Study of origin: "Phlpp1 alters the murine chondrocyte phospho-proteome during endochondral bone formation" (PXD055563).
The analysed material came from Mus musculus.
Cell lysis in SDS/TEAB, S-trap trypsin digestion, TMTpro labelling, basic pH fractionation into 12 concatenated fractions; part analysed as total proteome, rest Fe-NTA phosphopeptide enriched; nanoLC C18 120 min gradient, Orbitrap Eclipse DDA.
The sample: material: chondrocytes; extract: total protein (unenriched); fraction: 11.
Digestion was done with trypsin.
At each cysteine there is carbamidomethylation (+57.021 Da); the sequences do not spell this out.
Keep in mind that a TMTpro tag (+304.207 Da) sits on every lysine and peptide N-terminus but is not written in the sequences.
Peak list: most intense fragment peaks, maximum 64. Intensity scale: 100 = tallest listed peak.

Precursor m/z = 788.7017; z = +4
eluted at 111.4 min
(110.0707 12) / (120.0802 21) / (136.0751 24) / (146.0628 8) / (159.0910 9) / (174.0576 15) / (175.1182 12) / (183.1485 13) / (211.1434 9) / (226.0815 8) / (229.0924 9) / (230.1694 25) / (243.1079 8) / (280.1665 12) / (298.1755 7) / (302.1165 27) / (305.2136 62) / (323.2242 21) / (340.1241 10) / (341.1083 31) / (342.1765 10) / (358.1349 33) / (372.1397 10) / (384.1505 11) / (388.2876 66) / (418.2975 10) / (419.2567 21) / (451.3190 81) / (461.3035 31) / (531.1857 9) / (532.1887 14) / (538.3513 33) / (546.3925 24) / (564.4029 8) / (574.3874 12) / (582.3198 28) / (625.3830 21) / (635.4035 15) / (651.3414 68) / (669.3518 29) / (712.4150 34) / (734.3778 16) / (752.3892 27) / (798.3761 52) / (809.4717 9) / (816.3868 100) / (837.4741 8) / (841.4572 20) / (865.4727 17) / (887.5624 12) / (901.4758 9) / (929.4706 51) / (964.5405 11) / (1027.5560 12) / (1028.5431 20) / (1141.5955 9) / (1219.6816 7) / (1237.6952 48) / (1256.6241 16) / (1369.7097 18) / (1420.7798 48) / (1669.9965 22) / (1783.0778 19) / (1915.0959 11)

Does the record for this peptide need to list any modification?
Yes, list oxidation on M4.

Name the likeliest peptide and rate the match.
* NYSM(+15.99)IVNNLLKPISVESSSK [0.99]

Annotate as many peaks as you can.
y1	451.32
y2	538.35
y3	625.38
y4	712.42
y5	841.46
y7	1027.56
y9	1237.70
y10	1670.00
y11	1783.08
b1	419.26
b2	582.32
b3	669.35
b4	816.39
b5	929.47
b6	1028.54
b8	1256.62
b9	1369.71
b11	1915.10
y9-H2O	1219.68
b3-H2O	651.34
b4-CH4SO	752.39
b4-H2O	798.38
b5-CH4SO	865.47
b6-CH4SO	964.54
a5	901.48
int PI-CO	183.15
int PI	211.14
int NN	229.09
int PIS-H2O	280.17
int PIS	298.18
int NNL	342.18
int LK	546.39
Imm-Y	136.08
whole tag	305.21

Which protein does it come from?
Calcyclin-binding protein (Cacybp, Q9CXW3), residues 125 to 144.

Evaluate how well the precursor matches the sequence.
The deviation from the calculated m/z of 788.7018 is -0.1 ppm.